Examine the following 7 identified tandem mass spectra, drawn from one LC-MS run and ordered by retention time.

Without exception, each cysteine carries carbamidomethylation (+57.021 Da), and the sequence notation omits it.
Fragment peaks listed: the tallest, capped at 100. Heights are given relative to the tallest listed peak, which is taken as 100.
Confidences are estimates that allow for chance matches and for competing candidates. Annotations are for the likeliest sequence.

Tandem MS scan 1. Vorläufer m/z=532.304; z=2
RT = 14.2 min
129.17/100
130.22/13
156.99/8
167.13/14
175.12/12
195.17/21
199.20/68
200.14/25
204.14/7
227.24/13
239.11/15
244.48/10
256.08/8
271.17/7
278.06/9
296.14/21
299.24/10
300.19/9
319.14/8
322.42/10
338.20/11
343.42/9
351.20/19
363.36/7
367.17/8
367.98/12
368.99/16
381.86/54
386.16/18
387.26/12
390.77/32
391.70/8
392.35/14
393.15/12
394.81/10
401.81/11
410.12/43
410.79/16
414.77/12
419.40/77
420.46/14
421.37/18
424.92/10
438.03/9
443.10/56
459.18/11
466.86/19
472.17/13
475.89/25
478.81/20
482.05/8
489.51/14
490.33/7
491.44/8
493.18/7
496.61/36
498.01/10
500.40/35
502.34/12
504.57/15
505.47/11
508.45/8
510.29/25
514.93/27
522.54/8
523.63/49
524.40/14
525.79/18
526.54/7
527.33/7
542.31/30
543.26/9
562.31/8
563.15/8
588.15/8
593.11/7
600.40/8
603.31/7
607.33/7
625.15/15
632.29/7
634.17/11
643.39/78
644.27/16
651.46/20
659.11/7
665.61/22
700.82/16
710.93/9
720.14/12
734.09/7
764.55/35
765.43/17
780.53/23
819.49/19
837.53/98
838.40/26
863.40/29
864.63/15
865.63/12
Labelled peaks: y8 = 837.53 | y6 = 643.39 | y8^2+ = 419.40 | a2 = 199.20 | y4 = 443.10 | p-H2O^2+ = 523.63 | y7^2+ = 390.77 | y5 = 542.31 | y8 M+1 = 838.40 | y7 = 780.53 | b4 = 421.37 | y3 = 386.16 | y6 M+1 = 644.27 | b2 = 227.24 | y1 = 175.12 | y6^2+ = 322.42 | y5 M+1 = 543.26 | b5 = 522.54 | y2-H2O = 271.17 | b6-H2O = 603.31
Top hit: IIGHTVGPNR [0.99]
Protein match: 3-deoxy-manno-octulosonate cytidylyltransferase (kdsB, A9VZK8)

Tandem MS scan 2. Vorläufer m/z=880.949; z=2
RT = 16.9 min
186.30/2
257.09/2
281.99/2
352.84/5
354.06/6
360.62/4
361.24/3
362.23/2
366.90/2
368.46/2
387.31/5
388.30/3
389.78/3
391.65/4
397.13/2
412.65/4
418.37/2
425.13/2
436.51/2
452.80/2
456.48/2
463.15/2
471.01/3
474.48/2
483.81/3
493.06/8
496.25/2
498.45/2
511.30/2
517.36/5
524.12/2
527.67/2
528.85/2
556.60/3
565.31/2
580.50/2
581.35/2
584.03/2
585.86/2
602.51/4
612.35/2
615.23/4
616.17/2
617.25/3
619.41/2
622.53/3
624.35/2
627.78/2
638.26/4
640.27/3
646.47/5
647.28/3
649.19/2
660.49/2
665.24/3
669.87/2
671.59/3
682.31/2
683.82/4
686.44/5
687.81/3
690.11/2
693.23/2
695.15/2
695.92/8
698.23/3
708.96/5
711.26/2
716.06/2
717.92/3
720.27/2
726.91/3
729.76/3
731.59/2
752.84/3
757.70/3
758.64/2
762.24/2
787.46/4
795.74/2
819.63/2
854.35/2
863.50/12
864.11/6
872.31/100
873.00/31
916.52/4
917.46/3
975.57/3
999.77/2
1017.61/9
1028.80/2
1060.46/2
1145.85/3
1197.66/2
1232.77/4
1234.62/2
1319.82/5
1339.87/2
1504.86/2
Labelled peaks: p-H2O^2+ = 872.31 | y9 = 1017.61 | y13^2+ = 695.92 | y12 = 1319.82 | y8 = 916.52 | y7 = 787.46 | y5 = 602.51 | y11 = 1232.77 | y3 = 361.24 | y8 M+1 = 917.46 | y14 = 1504.86 | y4 = 474.48 | b5-H2O = 511.30
Top hit: QQNASSKTEANQLSVR [0.99]

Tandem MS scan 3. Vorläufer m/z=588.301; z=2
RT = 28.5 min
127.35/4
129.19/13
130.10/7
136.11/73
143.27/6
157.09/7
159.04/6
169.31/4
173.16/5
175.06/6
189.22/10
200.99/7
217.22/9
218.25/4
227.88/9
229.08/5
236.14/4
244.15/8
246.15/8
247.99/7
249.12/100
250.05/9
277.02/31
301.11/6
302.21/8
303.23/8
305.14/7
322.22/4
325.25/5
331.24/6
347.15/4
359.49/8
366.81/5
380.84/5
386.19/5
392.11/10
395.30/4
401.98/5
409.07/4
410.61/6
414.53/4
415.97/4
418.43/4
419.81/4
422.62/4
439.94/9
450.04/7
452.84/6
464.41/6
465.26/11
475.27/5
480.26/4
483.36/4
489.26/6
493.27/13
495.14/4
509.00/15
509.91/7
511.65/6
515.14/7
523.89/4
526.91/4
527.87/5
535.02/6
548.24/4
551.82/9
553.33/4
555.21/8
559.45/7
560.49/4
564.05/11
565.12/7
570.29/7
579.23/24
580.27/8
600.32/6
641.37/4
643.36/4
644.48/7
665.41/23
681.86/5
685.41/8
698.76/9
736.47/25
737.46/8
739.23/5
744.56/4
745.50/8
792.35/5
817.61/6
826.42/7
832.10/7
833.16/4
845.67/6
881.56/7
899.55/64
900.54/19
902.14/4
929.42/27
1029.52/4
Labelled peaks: a2 = 249.12 | y9 = 899.55 | b2 = 277.02 | y8 = 736.47 | p-H2O^2+ = 579.23 | y7 = 665.41 | y9 M+1 = 900.54 | y1-H2O = 129.19 | y5 or b4-H2O = 493.27 | y6 = 564.05 | y4 = 392.11 | b3 = 439.94 | y8 M+1 = 737.46 | y3 = 305.14 | y5-H2O = 475.27 | b10 = 1029.52
Top hit: YIYATATSTGK [0.99]

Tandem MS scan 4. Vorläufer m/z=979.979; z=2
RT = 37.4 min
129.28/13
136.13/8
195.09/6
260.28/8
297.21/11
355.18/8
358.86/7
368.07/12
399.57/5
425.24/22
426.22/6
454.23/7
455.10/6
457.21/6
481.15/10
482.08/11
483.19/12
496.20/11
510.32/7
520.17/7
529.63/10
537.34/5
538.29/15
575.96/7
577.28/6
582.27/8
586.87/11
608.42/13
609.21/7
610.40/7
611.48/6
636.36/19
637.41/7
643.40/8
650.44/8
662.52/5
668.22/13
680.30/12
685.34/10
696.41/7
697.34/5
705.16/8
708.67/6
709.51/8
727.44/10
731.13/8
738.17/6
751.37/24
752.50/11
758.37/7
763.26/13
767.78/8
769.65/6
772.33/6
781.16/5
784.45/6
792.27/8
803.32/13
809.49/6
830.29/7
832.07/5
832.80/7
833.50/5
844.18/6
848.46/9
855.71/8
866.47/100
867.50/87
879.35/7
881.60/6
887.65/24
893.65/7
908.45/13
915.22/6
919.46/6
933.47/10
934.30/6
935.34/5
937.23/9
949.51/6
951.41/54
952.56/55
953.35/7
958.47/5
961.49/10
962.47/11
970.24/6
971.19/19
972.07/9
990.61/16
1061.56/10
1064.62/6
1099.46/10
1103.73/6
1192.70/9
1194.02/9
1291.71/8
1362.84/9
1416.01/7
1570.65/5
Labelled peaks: y18^2+ or b10-H2O = 951.41 | y17^2+ = 887.65 | p-H2O^2+ = 971.19 | y9 = 990.61 | y15^2+ = 803.32 | b7 = 668.22 | b5 = 482.08 | y10 = 1061.56 | y8 = 933.47 | y11 = 1192.70 | b7-H2O = 650.44 | y2 = 260.28 | y12 = 1291.71 | a5 = 454.23 | y8 M+1 = 934.30 | b16 = 1570.65
Top hit: GKPAQDAVMAGSQEEAELK [0.99]

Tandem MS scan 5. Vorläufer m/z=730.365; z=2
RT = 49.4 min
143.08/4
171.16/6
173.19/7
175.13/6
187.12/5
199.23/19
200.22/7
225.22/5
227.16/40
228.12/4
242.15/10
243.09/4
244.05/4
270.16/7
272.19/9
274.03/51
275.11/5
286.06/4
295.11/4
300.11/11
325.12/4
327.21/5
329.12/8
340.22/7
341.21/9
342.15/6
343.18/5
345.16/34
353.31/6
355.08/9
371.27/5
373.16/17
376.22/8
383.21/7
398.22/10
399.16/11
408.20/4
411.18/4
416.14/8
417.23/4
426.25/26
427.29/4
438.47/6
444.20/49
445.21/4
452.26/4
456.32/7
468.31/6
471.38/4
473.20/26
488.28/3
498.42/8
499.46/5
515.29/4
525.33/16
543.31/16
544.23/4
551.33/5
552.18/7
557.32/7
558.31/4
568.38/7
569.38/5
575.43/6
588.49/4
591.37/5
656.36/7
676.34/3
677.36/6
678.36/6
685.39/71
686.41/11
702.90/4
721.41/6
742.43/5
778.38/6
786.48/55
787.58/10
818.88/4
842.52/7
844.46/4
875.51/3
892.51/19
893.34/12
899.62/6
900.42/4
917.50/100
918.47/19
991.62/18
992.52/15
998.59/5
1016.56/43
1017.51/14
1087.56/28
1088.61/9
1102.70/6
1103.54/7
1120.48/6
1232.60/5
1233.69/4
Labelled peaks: y8 = 917.50 | y6 = 685.39 | y7 = 786.48 | b3 = 274.03 | b5 = 444.20 | y9 = 1016.56 | a4 = 345.16 | y10 = 1087.56 | y4 = 473.20 | b5-H2O = 426.25 | y8 M+1 = 918.47 | b4 = 373.16 | b6-H2O = 525.33 | b6 = 543.31 | y9 M+1 = 1017.51 | y6 M+1 = 686.41 | y3-NH3 = 399.16 | y3-H2O = 398.22 | y7 M+1 = 787.58 | b4-H2O = 355.08 | y10 M+1 = 1088.61 | b7-H2O = 656.36 | y4-NH3 = 456.32 | y2-H2O = 270.16 | y1 = 175.13 | y9-H2O = 998.59 | a6 = 515.29 | a9 = 844.46 | b5 M+1 = 445.21 | b5-H2O M+1 = 427.29 | b6 M+1 = 544.23
Top hit: TGDVAVMTPDGQIR [0.99]

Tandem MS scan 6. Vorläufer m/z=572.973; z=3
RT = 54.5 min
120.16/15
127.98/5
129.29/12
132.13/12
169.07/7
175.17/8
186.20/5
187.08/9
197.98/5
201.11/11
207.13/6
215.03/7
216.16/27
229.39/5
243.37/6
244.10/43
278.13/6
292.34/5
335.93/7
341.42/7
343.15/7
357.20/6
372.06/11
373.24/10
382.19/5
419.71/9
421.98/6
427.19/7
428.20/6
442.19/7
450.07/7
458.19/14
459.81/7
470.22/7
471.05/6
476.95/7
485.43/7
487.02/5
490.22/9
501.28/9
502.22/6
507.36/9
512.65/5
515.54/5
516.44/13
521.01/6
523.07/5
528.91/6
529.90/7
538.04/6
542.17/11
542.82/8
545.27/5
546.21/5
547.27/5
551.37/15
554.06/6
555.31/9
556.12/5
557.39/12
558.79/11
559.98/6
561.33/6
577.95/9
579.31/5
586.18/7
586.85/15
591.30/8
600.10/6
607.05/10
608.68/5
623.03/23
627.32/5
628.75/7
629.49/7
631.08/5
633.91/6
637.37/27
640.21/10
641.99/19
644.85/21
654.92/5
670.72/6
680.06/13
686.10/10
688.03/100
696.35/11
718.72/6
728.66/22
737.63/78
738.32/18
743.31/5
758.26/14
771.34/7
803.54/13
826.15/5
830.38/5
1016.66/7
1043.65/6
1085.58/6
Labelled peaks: y13^2+ = 688.03 | y14^2+ = 737.63 | b2 = 244.10 | y12^2+ = 637.37 | a2 = 216.16 | y4 or y8^2+ = 458.19 | b13^2+ = 680.06 | y5 = 557.39 | b5 = 501.28 | y1 = 175.17 | b3 = 343.15
Top hit: GWVTGVSDRDSVVLAR [0.99]

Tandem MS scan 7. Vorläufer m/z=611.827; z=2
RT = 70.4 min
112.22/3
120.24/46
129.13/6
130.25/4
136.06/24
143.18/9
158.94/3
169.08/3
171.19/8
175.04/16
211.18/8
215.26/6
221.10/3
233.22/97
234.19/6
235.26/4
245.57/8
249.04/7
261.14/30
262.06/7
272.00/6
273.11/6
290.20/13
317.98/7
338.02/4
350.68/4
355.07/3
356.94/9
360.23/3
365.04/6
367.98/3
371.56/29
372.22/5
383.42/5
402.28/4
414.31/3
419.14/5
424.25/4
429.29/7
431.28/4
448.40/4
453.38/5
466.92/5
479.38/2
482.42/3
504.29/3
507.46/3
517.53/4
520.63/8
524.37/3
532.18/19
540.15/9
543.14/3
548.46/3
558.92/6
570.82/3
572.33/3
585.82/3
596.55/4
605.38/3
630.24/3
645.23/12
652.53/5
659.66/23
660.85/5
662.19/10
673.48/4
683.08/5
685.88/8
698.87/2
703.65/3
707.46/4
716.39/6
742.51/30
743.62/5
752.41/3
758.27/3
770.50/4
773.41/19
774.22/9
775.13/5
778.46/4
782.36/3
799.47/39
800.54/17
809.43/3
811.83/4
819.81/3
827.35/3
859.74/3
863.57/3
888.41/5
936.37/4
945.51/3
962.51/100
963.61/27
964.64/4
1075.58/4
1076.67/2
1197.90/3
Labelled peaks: y8 = 962.51 | a2 = 233.22 | y7 = 799.47 | b2 = 261.14 | y6 = 742.51 | y6^2+ = 371.56 | y8 M+1 = 963.61 | immonium Y = 136.06 | y4 = 532.18 | y7 M+1 = 800.54 | y1 = 175.04 | y2 = 290.20 | y5 = 645.23 | y2-NH3 = 273.11 | y3 = 419.14 | y6 M+1 = 743.62 | y9 = 1075.58 | b3 = 424.25 | y7-NH3 = 782.36 | y8-NH3 = 945.51 | y9 M+1 = 1076.67
Top hit: FIYGPLLEDR [0.99]

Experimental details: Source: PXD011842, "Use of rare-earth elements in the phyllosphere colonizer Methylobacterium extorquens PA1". Material from Methylorubrum extorquens PA1 was analysed. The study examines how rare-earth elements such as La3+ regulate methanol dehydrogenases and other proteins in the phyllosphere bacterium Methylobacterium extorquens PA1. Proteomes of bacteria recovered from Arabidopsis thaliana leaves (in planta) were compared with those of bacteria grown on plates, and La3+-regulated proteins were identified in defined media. Recorded for this sample: strain: PA1; material: bacterial cells. The protease here was trypsin. The instrument in this experiment was Orbitrap Fusion; ions were fragmented by HCD. Fragment m/z values are accurate only to about 0.5.